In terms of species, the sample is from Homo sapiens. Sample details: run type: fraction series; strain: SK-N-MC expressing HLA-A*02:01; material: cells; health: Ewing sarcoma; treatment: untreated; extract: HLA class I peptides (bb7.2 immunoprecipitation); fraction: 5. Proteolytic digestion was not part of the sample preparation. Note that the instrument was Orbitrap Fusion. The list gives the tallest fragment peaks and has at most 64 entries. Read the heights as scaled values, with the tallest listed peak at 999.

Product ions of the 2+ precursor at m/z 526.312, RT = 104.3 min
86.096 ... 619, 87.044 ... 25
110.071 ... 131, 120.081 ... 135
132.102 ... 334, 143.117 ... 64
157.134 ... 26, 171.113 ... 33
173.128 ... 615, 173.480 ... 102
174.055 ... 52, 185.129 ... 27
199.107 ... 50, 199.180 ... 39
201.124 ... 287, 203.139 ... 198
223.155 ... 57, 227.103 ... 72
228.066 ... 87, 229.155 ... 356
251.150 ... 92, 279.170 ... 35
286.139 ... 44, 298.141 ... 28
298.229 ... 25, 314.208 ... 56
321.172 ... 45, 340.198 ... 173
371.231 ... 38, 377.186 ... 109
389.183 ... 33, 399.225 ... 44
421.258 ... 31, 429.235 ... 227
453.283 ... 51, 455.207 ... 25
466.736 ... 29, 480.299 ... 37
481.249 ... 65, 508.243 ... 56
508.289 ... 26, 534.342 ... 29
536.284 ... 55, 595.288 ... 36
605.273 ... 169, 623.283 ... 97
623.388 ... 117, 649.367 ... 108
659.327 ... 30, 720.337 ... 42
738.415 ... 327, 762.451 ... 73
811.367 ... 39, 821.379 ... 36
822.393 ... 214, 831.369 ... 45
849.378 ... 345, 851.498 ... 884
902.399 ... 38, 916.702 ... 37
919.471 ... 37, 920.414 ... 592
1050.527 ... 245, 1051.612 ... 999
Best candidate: SILDGLIHLA (99%)
Modified residues: none; Elemental formula: C48H82N12O14; Monoisotopic mass: 1050.6073 Da; Backbone bonds with an ion: 6 of 9; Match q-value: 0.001; Observed mass: 1050.609 Da
What each peak is: imm. L/I = 86.096, imm. H = 110.071, GL-CO internal = 143.117, GL internal = 171.113, a2 = 173.128, y2-H2O = 185.129, b2 = 201.124, y2 = 203.139, IH-CO internal = 223.155, IH internal = 251.150, LDG internal = 286.139, b3 = 314.208, y3 = 340.198, ILDG internal = 399.225, GLIH internal = 421.258, b4 = 429.235, y4 = 453.283, y6 = 623.388, y7 = 738.415, y8 = 851.498, prec = 1051.612